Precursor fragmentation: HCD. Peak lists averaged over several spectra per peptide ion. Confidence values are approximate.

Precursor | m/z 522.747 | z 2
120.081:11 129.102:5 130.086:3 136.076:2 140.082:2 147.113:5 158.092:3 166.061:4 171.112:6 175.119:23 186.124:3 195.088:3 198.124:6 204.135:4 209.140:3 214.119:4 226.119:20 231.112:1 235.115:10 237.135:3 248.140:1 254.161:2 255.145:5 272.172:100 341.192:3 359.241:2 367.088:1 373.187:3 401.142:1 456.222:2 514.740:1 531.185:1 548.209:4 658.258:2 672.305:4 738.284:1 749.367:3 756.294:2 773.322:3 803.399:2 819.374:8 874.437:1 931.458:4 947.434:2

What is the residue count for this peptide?
A total of 9 residues.

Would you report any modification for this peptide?
No, nothing to report.

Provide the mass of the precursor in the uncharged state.
First m/z − 1.00728, then × 2: 1043.479 Da.

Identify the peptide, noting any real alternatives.
PQFGNNDPR
Estimated probability: 99%

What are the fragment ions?
y2 at 272.172, y1 at 175.119, b2 at 226.119, Imm-F at 120.081, y7 at 819.374, a2 at 198.124, y2-NH3 at 255.145, y6 at 672.305, b7 at 773.322, y1-NH3 at 158.092, b3 at 373.187, y2-H2O at 254.161, b7-NH3 at 756.294, y8 at 947.434, internal-GNND at 401.142